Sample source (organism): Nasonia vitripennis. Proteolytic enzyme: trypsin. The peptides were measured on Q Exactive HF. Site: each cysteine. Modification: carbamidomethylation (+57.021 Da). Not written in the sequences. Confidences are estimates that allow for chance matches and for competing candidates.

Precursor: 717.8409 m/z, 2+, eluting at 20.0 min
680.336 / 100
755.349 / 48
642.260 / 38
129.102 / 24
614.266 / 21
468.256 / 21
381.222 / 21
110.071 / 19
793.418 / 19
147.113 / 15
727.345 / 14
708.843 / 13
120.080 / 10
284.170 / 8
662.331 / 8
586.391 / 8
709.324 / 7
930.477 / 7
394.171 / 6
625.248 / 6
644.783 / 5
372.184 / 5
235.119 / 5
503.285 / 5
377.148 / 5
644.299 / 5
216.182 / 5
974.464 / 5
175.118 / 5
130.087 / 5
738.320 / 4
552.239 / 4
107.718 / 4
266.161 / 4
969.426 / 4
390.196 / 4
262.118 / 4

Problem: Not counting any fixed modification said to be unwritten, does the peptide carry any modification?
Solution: None.

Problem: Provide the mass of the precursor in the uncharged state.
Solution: 1433.667 Da, the result of (m/z minus 1.00728) times 2.

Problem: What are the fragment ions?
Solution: 680.34 is y6, 755.35 is b6, 642.26 is b5, 129.10 is y1-H2O, 614.27 is a5, 468.26 is y4, 381.22 is y3, 110.07 is immonium H, 793.42 is y7, 147.11 is y1, 727.35 is a6, 708.84 is prec-H2O++, 120.08 is immonium F, 284.17 is y2, 662.33 is y6-H2O, 709.32 is prec-NH3++, 930.48 is y8, 644.78 is b11++, 235.12 is internal PH, 377.15 is b3, 644.30 is y11++, 130.09 is y1-NH3, 738.32 is b6-NH3, 266.16 is y2-H2O, 262.12 is b2

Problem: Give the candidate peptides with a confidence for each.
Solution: FNDQHIPDSPHK 99%

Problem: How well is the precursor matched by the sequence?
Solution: The error is -1.1 ppm relative to the theoretical m/z of 717.8417.

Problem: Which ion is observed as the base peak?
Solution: Identity of m/z 680.336: y6 - the last 6 residues (PDSPHK), charge 1+.